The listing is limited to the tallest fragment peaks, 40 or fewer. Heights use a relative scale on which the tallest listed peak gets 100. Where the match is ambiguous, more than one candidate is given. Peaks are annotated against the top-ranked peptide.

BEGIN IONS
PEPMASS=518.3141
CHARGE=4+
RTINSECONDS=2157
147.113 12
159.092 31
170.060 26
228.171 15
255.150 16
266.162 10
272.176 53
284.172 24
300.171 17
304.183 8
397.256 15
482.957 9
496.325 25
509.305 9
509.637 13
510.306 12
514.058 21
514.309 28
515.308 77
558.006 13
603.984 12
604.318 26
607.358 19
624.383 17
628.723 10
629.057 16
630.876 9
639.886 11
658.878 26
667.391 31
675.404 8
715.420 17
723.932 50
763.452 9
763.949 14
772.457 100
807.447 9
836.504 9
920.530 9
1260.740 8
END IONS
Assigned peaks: 147.113 = y1, 284.172 = y2, 397.256 = y3, 496.325 = y4, 639.886 = y12++, 675.404 = y13++, 772.457 = y15++, 515.308 = y15+++, 836.504 = y16++, 558.006 = y16+++, 628.723 = y18+++, 300.171 = b2, 624.383 = b5, 667.391 = b13++, 723.932 = b14++, 482.957 = b14+++, 266.162 = y2-H2O, 630.876 = y12-H2O++, 763.452 = y15-H2O++, 763.949 = y15-NH3++, 510.306 = b4-NH3, 607.358 = b5-NH3, 304.183 = b5-NH3++, 658.878 = b13-NH3++, 715.420 = b14-NH3++, 272.176 = a2, 514.058 = precursor-NH3++++, 228.171 = int. VK, 159.092 = imm(W), 514.309 = precursor-NH3++++ 13C, 629.057 = y18+++ 13C
Hits:
#1 WIVKPPASARGIGIQVIHK - 0.99
PTMs: none
Elemental formula: C97H160N28O22
Precursor mass error: +0.5 ppm
Explained intensity: 85%
Cleavages seen: 13 of 18
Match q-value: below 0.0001
Neutral mass: 2069.227 Da
Order taken from the database: S8-G13

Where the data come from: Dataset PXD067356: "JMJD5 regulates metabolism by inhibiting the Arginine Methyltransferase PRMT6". The study covers Homo sapiens and Mus musculus. Sample conditions: genotype: JMJD5 catalytically dead mutant. Proteolysis was carried out with trypsin. The spectra come from Orbitrap Fusion Lumos, and fragmentation was by HCD.